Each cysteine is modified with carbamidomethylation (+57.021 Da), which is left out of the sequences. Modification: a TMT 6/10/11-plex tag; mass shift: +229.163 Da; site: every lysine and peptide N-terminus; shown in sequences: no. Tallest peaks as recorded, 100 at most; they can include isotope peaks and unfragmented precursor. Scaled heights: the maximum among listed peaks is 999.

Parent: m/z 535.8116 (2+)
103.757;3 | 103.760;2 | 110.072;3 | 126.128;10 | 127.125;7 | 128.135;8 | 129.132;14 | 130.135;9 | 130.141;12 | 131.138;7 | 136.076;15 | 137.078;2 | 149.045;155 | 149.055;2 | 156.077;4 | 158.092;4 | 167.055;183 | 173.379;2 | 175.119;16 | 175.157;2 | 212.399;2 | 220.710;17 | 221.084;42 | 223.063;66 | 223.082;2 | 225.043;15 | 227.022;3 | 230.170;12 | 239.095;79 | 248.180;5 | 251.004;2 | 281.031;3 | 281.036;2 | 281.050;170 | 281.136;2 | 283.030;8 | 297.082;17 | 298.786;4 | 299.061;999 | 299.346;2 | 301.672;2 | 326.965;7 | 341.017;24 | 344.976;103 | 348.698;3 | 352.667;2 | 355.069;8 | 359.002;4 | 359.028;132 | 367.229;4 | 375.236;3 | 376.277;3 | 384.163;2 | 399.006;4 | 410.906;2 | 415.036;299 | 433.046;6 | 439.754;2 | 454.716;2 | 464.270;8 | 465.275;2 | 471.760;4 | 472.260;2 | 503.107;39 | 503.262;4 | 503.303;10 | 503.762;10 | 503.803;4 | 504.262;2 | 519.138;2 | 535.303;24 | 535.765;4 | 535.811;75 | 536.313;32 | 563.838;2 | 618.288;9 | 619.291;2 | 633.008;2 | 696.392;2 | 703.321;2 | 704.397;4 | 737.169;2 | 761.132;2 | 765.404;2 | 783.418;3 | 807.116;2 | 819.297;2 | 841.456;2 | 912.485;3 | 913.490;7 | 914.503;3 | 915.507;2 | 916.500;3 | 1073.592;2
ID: HSIESIR
Confidence: 0.60
Measured neutral mass: 1069.609 Da
Interpreted peaks:
110.072 → Imm-H
126.128 → tag reporter
127.125 → tag reporter
128.135 → tag reporter
129.132 → tag reporter
130.135 → tag reporter
130.141 → tag reporter
131.138 → tag reporter
158.092 → y(1)-NH3
175.119 → y(1)
230.170 → tag ion
348.698 → b(4)++
367.229 → b(1)
375.236 → y(3)
439.754 → b(6)-H2O++
535.811 → prec++
536.313 → prec++ M+1
696.392 → b(4)
704.397 → y(6)
765.404 → b(5)-H2O
783.418 → b(5)

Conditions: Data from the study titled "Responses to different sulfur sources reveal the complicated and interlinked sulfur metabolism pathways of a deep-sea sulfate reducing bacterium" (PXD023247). The sample was sourced from Oceanidesulfovibrio marinus. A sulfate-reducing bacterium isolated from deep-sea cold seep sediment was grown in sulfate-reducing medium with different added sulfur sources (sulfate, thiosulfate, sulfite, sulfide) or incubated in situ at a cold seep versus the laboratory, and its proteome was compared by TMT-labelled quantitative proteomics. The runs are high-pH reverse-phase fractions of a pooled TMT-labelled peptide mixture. Conditions of this sample: run type: fraction series; strain: CS1; material: cells. The protease here was trypsin. Precursors were fragmented using HCD; instrument: Q Exactive Plus.